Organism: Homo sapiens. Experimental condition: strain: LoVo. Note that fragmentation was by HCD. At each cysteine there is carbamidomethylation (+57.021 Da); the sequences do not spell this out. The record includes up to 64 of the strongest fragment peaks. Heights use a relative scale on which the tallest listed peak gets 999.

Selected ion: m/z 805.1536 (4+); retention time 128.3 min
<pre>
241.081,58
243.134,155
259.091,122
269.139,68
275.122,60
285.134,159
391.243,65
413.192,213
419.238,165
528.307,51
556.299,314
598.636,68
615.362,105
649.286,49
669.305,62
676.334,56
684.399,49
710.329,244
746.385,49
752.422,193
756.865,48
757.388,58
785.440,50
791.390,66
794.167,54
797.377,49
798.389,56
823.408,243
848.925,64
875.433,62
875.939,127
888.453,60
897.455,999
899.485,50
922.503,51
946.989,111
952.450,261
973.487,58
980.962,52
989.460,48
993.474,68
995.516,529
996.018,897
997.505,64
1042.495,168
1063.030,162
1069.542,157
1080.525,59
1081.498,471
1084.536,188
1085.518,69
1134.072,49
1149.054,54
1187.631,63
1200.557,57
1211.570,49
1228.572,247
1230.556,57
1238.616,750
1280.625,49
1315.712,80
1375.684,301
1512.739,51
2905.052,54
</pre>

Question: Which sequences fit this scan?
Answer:
#1 FHQPEAIEEFPVPALHHPVFQQESFTR, probability 0.99

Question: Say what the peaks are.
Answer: [(1042.495, "y8"), (1238.616, "y10"), (1375.684, "y11"), (1512.739, "y12"), (756.865, "y12++"), (848.925, "y14++"), (897.455, "y15++"), (598.636, "y15+++"), (946.989, "y16++"), (995.516, "y17++"), (285.134, "b2"), (413.192, "b3"), (710.329, "b6"), (823.408, "b7"), (952.450, "b8"), (1081.498, "b9"), (1228.572, "b10"), (888.453, "y15-H2O++"), (241.081, "int(EE-H2O)"), (243.134, "int(IE)"), (259.091, "int(EE)"), (275.122, "int(HH)"), (419.238, "int(PALH)"), (556.299, "int(PALHH)"), (615.362, "int(PVPALH)"), (669.305, "int(PEAIEE)"), (996.018, "y17++ 13C")]

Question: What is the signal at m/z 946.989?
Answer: What appears at m/z 946.989 is y16++, namely the last 16 residues (VPALHHPVFQQESFTR), charge 2+.